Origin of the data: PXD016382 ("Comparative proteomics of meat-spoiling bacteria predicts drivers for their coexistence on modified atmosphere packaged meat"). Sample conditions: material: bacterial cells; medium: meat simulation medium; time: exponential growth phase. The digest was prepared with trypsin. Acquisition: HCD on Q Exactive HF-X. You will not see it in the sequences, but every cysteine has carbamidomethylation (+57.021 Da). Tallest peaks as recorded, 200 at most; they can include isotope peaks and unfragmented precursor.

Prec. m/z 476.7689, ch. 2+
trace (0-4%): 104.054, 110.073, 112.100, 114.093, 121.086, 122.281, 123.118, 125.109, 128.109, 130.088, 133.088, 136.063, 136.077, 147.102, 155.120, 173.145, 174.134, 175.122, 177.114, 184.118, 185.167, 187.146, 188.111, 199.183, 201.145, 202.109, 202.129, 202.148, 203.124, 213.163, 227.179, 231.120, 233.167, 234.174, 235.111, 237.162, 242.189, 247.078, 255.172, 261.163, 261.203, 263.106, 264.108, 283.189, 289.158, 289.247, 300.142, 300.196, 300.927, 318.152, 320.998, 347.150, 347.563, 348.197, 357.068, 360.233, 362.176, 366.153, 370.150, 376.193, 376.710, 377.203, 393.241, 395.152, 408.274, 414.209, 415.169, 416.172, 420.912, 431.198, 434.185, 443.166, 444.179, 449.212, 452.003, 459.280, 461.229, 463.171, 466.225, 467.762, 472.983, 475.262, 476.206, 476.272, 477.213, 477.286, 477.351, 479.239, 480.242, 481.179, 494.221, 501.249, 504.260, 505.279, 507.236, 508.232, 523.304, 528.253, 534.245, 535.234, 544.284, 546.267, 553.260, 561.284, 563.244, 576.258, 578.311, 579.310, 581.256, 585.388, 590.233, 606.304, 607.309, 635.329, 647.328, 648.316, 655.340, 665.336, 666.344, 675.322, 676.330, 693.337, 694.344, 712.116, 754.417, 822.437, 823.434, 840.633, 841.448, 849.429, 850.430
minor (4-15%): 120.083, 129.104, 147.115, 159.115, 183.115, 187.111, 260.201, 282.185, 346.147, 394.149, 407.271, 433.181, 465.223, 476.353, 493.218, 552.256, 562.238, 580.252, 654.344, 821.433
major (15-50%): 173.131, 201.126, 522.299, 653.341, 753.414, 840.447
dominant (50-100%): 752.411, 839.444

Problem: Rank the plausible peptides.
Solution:
1) ISVMDFIK	confident, 99%

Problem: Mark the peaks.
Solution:
immonium M 104.054
immonium F 120.083
immonium F isotope 121.086
y1-H2O 129.104
y1-NH3 130.088
y1 147.115
int(SV-CO) 159.115
a2 173.131
a2 isotope 174.134
b2-H2O 183.115
b2-H2O isotope 184.118
int(SV) 187.111
b2 201.126
b2 isotope 202.129
int(VM-CO) 203.124
int(VM) 231.120
int(FI-CO) 233.167
int(DF-CO) 235.111
y2-H2O 242.189
int(MD) 247.078
y2 260.201
int(FI) 261.163
y2 isotope 261.203
int(DF) 263.106
int(DF) isotope 264.108
b3-H2O 282.185
b3-H2O isotope 283.189
int(SVM-H2O) 300.142
b3 300.196
int(SVM) 318.152
int(VMD) 346.147
int(VMD) isotope 347.150
int(DFI) 376.193
y6++ 376.710
int(MDF) 394.149
int(MDF) isotope 395.152
y3 407.271
y3 isotope 408.274
int(SVMD) 433.181
int(SVMD) isotope 434.185
prec-H2O++ 467.762
int(VMDF) 493.218
int(VMDF) isotope 494.221
int(MDFI) 507.236
y4 522.299
y4 isotope 523.304
b5-H2O 528.253
b5 546.267
y5-H2O 635.329
y5 653.341
y5 isotope 654.344
b6-H2O 675.322
b6-H2O isotope 676.330
b6 693.337
b6 isotope 694.344
y6 752.411
y6 isotope 753.414
y6 2nd isotope 754.417
y7-H2O 821.433
y7-H2O isotope 822.437
y7-H2O 2nd isotope 823.434
y7 839.444
y7 isotope 840.447
y7 2nd isotope 841.448

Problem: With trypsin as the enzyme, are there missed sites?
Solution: No missed cleavages.